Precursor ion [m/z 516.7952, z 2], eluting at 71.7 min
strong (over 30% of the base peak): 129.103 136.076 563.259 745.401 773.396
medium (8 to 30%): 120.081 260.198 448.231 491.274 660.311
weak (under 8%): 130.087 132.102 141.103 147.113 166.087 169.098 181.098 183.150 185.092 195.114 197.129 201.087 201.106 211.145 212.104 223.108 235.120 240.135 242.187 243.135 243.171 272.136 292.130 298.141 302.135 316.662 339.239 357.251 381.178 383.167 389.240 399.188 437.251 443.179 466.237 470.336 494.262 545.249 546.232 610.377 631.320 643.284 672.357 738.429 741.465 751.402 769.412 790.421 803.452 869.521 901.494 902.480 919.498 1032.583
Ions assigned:
132.102: y1+
136.076: immonium Y
242.187: y2-H2O+
243.171: y2-NH3+
260.198: y2+
292.130: b2+
339.239: int(PLK)
448.231: b3+
470.336: y4+
545.249: b4-H2O+
546.232: b4-NH3+
563.259: b4+
643.284: b5-NH3+
660.311: b5+
741.465: y6+
745.401: a6+
773.396: b6+
869.521: y7+
901.494: b7+
1032.583: parent+
Best hit: YQRDPLKL
Match confidence: confident
Mods: none; Elemental formula: C47H77N13O13; Precursor mass error: -0.5 ppm; Matched intensity: 57%; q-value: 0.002; From protein: Signal transducer and activator of transcription 6 (STAT6, P42226); Measured neutral mass: 1031.576 Da; Residues the ladder does not order: none

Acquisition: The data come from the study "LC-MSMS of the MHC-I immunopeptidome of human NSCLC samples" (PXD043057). The sample derives from Homo sapiens. Recorded for this sample: material: lung tumor tissue; clinical group: non-small cell lung carcinoma; extract: MHC class I immunoprecipitation (W6/32), eluted peptides. Protease treatment was omitted before the peptides were measured. MS/MS acquired on orbitrap.